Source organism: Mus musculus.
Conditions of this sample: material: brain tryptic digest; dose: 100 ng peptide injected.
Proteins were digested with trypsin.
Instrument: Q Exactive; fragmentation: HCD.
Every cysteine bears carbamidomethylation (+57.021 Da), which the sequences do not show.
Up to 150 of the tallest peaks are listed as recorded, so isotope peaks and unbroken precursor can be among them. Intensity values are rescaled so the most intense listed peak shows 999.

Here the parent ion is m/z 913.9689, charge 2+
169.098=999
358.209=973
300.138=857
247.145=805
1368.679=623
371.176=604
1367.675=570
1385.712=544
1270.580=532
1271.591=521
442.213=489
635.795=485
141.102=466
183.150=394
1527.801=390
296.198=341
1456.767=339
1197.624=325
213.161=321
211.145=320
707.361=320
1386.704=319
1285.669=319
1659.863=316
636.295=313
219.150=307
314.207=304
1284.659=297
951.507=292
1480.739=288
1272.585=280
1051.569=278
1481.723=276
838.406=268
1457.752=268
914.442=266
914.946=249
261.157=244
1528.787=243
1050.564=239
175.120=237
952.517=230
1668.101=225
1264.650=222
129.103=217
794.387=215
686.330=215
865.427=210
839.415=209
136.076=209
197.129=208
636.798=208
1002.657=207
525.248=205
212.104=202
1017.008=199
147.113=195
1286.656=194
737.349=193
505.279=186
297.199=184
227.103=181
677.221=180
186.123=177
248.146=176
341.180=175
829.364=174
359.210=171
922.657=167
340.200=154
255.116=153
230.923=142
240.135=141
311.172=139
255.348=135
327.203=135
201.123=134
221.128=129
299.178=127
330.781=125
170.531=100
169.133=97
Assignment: PAMAATSFVLMTTFPNK (confidence 99%)
Modifications: none
Theoretical neutral mass: 1825.9107 Da
Error: +6.9 ppm
Bonds covered: 15 of 16
Protein match: NSFL1 cofactor p47 (Nsfl1c, Q9CZ44)
Stretches of unproven order: none
Marked peaks:
147.113 → y1
261.157 → y2
358.209 → y3
505.279 → y4
707.361 → y6
838.406 → y7
951.507 → y8
1050.564 → y9
1197.624 → y10
1284.659 → y11
1385.712 → y12
1456.767 → y13
1527.801 → y14
865.427 → y16++
169.098 → b2
300.138 → b3
371.176 → b4
442.213 → b5
129.103 → y1-H2O
340.200 → y3-H2O
341.180 → y3-NH3
1368.679 → y12-NH3
525.248 → b6-H2O
141.102 → a2
212.104 → int(PN)
213.161 → int(VL)
219.150 → int(FV-CO)
247.145 → int(FV)
248.146 → int(FV) iso1
359.210 → y3 iso1
839.415 → y7 iso1
952.517 → y8 iso1
1051.569 → y9 iso1
1285.669 → y11 iso1
1386.704 → y12 iso1